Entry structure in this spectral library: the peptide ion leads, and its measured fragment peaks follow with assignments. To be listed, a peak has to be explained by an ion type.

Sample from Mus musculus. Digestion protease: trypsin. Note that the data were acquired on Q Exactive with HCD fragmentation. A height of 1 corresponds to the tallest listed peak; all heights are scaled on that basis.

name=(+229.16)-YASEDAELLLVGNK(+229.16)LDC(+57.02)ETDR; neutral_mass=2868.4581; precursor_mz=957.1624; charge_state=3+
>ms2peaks
102.0555;0.06 "E immonium"
112.0873;0.05 "R-NH3 immonium"
136.0758;0.08 "Y immonium"
158.0925;0.11 "y1-NH3"
175.1191;0.81 "y1"
201.0871;0.08 "int(AE)"
230.1703;1.00 "tag ion"
316.1142;0.04 "int(EDA)"
332.1096;0.06 "int(SED)"
365.2386;0.19 "a1"
391.1937;0.14 "y3"
393.2335;0.31 "b1"
403.1459;0.04 "int(ASED)"
436.2759;0.07 "a2"
464.2712;0.27 "b2"
520.2367;0.05 "y4"
551.3024;0.12 "b3"
652.3511;0.04 "a4"
663.2413;0.06 "y5-NH3"
680.2668;0.55 "y5"
680.3448;0.11 "b4"
718.8541;0.05 "y10++"
768.3889;0.06 "y11++"
795.2969;0.06 "y6"
795.3715;0.49 "b5"
866.4093;0.19 "b6"
908.3773;0.07 "y7"
995.4525;0.61 "b7"
1038.0507;0.05 "y16++"
1095.6090;0.07 "b16++"
1108.5363;0.26 "b8"
1203.6147;0.04 "y19++"
1221.6210;0.14 "b9"
1334.7058;0.06 "b10"
1436.6981;0.12 "y10"
1535.7668;0.05 "y11"
//
Confidence in the match: 99%

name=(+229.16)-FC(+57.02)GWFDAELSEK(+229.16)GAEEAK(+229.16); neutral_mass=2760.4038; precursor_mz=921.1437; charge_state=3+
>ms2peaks
120.0812;0.07 "F immonium"
159.0916;0.03 "W immonium"
230.1705;1.00 "tag ion"
349.2441;0.10 "a1"
376.2759;0.25 "y1"
377.2388;0.14 "b1"
404.1390;0.03 "int(C(+57.02)GW)"
430.2868;0.03 "y2-NH3"
447.3134;0.20 "y2"
509.2754;0.06 "a2"
537.2697;0.10 "b2"
576.3561;0.11 "y3"
594.2921;0.08 "b3"
595.8608;0.12 "y7++"
703.8997;0.05 "y9++"
705.4001;0.06 "y4"
752.3757;0.10 "a4"
760.4424;0.07 "y10++"
776.4377;0.03 "y5"
780.3710;0.11 "b4"
833.4575;0.12 "y6"
860.4810;0.16 "y12++"
915.4745;0.03 "prec-NH3+++"
927.4388;0.05 "b5"
964.9856;0.04 "b12++"
991.5275;0.04 "y14++"
993.4975;0.03 "b13++"
1042.4656;0.24 "b6"
1093.5332;0.03 "b15++"
1190.7166;0.03 "y7"
1242.5461;0.06 "b8"
1355.6256;0.03 "b9"
1406.7864;0.03 "y9"
//
Confidence in the match: 99%